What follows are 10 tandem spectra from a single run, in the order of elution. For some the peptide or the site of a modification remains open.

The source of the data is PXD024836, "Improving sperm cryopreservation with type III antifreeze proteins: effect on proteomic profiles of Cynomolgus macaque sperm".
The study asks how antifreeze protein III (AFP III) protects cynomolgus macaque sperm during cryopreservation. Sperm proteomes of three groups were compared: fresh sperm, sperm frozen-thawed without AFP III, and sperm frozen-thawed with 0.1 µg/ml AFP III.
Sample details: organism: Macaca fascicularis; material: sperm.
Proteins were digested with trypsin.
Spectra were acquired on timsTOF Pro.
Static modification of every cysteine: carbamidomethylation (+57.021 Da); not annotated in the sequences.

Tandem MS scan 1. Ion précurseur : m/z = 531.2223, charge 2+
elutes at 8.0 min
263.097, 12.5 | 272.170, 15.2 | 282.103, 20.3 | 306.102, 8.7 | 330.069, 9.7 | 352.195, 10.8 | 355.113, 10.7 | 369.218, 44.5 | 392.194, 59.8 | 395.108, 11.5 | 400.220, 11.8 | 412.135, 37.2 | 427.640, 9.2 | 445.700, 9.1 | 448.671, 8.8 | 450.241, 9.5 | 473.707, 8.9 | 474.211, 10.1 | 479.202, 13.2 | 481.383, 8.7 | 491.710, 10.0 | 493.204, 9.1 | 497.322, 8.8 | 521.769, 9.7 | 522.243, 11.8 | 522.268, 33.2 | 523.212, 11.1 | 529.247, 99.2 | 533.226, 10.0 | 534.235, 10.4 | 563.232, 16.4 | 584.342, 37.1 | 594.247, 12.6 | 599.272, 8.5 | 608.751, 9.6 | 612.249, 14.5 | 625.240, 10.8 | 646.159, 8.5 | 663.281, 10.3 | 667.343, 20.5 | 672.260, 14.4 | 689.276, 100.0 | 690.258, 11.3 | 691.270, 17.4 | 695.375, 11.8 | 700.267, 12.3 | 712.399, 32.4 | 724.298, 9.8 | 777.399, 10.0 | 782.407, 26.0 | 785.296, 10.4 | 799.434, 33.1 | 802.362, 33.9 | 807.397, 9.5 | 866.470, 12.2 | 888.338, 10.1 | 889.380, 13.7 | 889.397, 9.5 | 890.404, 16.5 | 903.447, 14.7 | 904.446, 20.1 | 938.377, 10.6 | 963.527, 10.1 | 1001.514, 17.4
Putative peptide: DGSICHGGMK (firm, 99%)
Chemical formula: C41H68N14O15S2 | Intensity explained: 33% | Cleavages seen: 6 of 9 | Peptide ends: one end was not made by the enzyme
Peak identities:
355.113  internal CHG
392.194  y4
412.135  internal CHGG
473.707  y9^2
474.211  y9^2 13C
529.247  y5
672.260  y6-NH3
689.276  y6
802.362  y7
889.397  y8

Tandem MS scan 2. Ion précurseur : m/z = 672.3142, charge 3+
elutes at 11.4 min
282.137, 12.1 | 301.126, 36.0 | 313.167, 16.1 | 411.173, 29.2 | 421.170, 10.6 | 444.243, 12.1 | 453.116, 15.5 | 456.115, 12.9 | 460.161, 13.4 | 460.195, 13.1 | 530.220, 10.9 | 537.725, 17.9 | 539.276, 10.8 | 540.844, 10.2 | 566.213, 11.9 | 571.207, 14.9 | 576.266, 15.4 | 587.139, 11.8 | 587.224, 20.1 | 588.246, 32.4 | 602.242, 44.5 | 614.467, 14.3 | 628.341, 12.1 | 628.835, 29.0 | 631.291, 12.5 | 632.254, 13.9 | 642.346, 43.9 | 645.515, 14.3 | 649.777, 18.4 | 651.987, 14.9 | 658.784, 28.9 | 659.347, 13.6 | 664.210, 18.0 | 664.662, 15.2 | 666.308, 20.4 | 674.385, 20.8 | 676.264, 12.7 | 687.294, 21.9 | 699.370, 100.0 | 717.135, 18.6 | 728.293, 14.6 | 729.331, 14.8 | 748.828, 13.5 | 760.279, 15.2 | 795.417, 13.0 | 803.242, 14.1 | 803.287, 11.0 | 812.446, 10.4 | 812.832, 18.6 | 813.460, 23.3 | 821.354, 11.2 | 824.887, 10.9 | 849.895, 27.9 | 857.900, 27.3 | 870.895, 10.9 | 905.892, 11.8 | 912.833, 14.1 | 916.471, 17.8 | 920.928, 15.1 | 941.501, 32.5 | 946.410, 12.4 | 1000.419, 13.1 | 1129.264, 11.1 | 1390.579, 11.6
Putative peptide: HYQESDKGEELGPGNVQK (good, 90%)
Chemical formula: C85H131N25O32 | Intensity explained: 47% | Cleavages seen: 8 of 17 | Peptide ends: one end was not made by the enzyme
Peak identities:
301.126  b2
313.167  y6-NH3^2
411.173  b3-H2O
421.170  internal YQE
460.161  internal QESD
460.195  internal ESDK
537.725  b9^2
602.242  b10^2
628.341  y12^2
642.346  y6
649.777  b11-H2O^2
658.784  b11^2
666.308  parent-H2O^3
687.294  b12^2
699.370  y7
760.279  b6
795.417  y8-NH3
812.446  y8
812.832  b15-NH3^2
821.354  b15^2
857.900  y16^2
870.895  b16^2
941.501  y9

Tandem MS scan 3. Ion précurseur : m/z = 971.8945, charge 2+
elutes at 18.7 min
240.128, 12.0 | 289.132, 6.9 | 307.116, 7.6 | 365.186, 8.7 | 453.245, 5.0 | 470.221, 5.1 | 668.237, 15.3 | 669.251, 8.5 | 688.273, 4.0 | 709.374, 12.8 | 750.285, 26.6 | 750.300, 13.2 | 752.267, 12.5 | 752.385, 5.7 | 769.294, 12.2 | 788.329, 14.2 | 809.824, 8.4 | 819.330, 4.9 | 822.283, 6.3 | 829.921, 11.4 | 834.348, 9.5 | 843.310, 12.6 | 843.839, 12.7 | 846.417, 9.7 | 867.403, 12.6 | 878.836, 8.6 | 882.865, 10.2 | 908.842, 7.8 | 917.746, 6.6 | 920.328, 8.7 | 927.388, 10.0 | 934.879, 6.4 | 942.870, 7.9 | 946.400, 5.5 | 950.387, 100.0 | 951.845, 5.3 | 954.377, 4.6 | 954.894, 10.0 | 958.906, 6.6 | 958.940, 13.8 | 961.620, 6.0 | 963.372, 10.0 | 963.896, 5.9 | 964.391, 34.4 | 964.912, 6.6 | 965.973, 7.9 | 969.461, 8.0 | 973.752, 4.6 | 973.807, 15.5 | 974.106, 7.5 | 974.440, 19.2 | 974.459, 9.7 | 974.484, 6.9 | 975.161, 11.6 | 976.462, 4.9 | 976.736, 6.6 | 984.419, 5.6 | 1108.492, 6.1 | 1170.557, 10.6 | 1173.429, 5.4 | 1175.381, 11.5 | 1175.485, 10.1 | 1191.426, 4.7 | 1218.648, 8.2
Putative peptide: GTVWHK[Carbamyl]DCFTCSNCK (tentative, 40%)
Peak identities:
289.132  y2-H2O
668.237  y5
750.300  y11^2
752.267  y6-NH3
752.385  b6
769.294  y6
809.824  b13-H2O^2
867.403  b7
934.879  y14-NH3^2
963.372  parent-NH3^2
1173.429  y9-H2O
1191.426  y9

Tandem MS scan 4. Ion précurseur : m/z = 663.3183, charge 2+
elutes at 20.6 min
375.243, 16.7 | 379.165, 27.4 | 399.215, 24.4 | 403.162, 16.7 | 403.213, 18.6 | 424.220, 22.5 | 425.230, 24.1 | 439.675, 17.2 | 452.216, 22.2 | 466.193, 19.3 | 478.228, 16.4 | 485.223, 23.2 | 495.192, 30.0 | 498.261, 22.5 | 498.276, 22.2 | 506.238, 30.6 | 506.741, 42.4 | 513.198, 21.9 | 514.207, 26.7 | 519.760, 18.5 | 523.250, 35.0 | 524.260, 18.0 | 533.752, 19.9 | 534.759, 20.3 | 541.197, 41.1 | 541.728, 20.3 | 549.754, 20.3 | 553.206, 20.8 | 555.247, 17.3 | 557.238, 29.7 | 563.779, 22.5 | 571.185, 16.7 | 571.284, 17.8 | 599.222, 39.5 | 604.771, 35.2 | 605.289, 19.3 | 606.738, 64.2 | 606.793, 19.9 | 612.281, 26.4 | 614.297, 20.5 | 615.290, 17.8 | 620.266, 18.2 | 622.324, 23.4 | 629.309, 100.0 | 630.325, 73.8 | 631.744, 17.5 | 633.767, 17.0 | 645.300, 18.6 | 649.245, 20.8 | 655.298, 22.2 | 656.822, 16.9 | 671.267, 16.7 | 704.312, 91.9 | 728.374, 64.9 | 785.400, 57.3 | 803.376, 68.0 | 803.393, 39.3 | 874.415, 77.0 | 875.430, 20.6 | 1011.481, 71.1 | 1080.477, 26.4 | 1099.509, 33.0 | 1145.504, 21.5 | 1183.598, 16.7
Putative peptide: VQSHAVAEEEAR (firm, 99%)
Chemical formula: C54H88N18O21 | Intensity explained: 27% | Cleavages seen: 6 of 11 | Peptide ends: one end was not made by the enzyme
Peak identities:
452.216  b4
506.238  y9^2
523.250  b5
549.754  y10^2
604.771  y11-H2O^2
605.289  b6-NH3
622.324  b6
704.312  y6
803.376  y7
874.415  y8
1011.481  y9
1080.477  b10

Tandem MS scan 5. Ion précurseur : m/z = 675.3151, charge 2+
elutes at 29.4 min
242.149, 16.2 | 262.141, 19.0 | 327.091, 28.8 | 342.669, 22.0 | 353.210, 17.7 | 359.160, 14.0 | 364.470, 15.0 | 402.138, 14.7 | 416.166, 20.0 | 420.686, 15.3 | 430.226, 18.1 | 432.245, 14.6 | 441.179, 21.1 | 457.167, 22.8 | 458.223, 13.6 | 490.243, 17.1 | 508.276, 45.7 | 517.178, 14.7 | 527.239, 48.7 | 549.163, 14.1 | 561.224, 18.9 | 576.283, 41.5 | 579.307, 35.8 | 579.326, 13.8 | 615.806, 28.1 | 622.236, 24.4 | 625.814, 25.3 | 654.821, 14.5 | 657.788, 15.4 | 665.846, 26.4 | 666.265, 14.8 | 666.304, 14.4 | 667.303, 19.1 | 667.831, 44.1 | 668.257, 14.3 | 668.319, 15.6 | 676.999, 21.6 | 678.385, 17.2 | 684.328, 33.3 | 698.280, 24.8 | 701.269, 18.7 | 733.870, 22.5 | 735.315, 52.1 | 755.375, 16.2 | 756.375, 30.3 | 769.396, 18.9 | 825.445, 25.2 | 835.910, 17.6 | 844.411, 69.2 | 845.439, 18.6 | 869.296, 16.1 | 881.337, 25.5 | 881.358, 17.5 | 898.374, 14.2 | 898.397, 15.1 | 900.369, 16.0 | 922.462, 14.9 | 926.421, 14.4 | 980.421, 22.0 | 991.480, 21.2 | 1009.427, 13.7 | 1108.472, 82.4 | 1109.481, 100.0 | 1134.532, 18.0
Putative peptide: unknown

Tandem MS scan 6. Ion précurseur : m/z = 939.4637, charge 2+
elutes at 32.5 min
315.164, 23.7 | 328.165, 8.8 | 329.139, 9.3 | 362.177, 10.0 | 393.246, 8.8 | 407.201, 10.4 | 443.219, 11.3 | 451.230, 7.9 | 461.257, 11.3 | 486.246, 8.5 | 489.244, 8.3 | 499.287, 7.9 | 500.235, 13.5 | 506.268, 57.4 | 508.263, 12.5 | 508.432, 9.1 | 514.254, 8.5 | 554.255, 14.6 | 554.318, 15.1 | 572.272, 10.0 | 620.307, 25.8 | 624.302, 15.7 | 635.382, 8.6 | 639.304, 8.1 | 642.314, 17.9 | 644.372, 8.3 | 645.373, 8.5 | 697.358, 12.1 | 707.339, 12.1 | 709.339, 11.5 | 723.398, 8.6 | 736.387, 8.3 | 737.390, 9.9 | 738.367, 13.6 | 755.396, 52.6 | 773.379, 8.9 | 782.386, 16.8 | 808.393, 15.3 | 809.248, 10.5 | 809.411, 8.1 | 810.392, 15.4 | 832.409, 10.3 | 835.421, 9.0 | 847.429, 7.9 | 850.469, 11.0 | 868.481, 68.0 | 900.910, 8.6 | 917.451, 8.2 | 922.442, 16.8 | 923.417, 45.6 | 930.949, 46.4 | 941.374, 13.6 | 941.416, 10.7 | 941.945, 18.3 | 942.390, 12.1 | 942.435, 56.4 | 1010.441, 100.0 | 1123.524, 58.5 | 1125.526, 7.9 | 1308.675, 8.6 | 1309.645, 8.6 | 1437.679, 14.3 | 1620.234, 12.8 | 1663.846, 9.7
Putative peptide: SQVQQALLSDTSNPAYR (firm, 99%)
Chemical formula: C79H128N24O29 | Intensity explained: 57% | Cleavages seen: 10 of 16 | Peptide ends: one end was not made by the enzyme
Peak identities:
315.164  b3
443.219  b4
489.244  y4-NH3
506.268  y4
554.255  b5-NH3
620.307  y5
624.302  b6-H2O
642.314  b6
707.339  y6
709.339  y13-H2O^2
737.390  b7-H2O
738.367  b7-NH3
755.396  b7
773.379  y14-H2O^2
782.386  y14^2
808.393  y7
850.469  b8-H2O
868.481  b8
923.417  y8
930.949  parent-NH3^2
1010.441  y9
1123.524  y10

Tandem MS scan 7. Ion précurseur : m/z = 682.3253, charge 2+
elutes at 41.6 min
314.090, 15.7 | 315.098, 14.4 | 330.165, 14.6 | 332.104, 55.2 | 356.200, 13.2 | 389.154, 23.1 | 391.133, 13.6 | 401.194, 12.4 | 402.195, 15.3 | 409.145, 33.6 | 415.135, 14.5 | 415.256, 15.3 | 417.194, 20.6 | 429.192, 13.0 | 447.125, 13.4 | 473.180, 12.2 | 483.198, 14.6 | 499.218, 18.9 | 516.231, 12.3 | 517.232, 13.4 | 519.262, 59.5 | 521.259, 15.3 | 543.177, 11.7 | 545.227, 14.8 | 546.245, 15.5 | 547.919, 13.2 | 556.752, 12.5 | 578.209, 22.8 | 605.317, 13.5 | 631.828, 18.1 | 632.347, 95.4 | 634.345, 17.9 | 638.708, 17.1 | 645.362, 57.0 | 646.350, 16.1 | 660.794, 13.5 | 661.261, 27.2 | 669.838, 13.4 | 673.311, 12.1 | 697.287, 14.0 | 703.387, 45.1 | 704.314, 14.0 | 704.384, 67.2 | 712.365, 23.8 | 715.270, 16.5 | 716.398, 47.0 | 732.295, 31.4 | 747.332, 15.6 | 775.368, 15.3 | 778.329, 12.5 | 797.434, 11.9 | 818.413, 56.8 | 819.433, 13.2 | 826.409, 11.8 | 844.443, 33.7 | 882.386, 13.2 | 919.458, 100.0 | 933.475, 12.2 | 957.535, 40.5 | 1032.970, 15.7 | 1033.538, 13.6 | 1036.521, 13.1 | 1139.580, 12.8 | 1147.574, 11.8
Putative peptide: TDDLTDAIICAR (firm, 99%)
Chemical formula: C55H94N16O22S | Intensity explained: 39% | Cleavages seen: 7 of 11 | Peptide ends: one end was not made by the enzyme
Peak identities:
314.090  b3-H2O
330.165  internal DLT
332.104  b3
389.154  y3-NH3
401.194  y7-NH3^2
519.262  y4
546.245  b5
632.347  y5
661.261  b6
673.311  parent-H2O^2
703.387  y6
732.295  b7
818.413  y7
919.458  y8
1147.574  y10

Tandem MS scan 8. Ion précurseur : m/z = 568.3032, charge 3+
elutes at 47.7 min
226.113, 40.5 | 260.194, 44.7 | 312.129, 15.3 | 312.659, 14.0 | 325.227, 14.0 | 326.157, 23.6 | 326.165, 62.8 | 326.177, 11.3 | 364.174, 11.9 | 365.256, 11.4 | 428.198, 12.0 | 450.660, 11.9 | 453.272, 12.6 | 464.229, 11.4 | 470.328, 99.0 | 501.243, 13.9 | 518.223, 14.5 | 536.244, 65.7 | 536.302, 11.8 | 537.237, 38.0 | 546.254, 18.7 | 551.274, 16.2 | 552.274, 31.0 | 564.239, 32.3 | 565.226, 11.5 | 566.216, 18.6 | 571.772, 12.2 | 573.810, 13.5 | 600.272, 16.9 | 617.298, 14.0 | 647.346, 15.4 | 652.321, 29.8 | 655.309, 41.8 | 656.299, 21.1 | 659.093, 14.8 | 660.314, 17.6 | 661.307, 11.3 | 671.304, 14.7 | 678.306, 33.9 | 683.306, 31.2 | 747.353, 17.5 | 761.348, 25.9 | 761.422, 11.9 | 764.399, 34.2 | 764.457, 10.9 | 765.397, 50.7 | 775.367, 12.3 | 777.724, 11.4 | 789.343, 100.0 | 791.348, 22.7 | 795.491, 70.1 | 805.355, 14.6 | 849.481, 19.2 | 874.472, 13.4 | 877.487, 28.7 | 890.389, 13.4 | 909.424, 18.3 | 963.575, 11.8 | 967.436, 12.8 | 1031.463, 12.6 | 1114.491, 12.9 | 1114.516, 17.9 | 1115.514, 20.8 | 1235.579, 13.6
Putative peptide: FT[Dehydrated]ISDHPQPIDPLLK (speculative, 25%) or FTIS[Dehydrated]DHPQPIDPLLK (speculative, 5%) or FTISD[Dehydrated]HPQPIDPLLK (speculative, 5%)
The site of the modification is ambiguous.
Peak identities (top candidate):
260.194  y2
326.177  b3-H2O
453.272  y8-H2O^2
470.328  y4
546.254  b5
551.274  b10-NH3^2
617.298  b11^2
655.309  a6
683.306  b6
795.491  y7

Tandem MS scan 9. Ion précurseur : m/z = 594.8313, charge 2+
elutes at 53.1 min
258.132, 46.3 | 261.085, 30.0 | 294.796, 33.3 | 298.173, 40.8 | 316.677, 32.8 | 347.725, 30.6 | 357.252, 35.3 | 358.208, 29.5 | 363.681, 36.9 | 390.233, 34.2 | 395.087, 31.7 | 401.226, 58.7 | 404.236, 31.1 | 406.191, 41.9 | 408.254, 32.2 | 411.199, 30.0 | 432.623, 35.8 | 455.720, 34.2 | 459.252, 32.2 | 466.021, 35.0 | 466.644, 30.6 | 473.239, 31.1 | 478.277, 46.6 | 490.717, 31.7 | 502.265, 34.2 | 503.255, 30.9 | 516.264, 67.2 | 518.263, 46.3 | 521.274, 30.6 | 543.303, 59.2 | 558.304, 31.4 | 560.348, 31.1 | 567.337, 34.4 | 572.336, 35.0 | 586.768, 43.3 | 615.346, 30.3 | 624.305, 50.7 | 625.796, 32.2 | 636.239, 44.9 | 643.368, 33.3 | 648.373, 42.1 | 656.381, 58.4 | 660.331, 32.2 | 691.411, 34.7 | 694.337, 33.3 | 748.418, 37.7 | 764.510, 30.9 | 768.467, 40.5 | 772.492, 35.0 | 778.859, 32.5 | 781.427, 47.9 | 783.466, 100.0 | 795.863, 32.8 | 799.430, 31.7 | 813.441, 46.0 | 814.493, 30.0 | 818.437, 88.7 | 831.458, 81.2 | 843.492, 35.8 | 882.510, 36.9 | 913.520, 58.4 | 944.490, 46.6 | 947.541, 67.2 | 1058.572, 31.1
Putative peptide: unknown

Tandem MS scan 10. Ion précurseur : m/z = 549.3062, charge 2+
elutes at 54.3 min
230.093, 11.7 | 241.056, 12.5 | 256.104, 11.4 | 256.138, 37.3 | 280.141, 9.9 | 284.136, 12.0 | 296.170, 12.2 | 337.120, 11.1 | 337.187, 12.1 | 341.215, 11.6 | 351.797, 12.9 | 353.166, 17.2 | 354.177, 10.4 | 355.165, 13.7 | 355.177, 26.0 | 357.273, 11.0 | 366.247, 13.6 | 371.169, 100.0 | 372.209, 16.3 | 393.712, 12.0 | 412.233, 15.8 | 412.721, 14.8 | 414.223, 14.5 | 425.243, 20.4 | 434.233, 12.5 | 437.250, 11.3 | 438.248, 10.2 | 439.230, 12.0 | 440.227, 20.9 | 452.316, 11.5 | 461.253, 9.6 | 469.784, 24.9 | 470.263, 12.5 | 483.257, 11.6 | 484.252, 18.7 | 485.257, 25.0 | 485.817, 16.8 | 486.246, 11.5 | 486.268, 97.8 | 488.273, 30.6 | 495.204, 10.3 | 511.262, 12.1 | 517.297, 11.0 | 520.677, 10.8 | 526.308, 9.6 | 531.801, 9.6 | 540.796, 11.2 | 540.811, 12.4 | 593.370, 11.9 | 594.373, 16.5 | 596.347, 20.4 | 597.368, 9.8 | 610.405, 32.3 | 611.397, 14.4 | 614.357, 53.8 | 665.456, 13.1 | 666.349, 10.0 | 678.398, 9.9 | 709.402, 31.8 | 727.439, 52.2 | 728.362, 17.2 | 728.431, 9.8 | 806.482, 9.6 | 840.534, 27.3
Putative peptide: CPLLKPWAL (firm, 98%)
Chemical formula: C53H84N12O11S | Intensity explained: 33% | Cleavages seen: 4 of 8 | Peptide ends: one end was not made by the enzyme
Peak identities:
230.093  a2
371.169  b3
439.230  b7-H2O^2
452.316  internal PLLK
484.252  b4
486.268  y4
540.796  parent-NH3^2
614.357  y5
709.402  b6
727.439  y6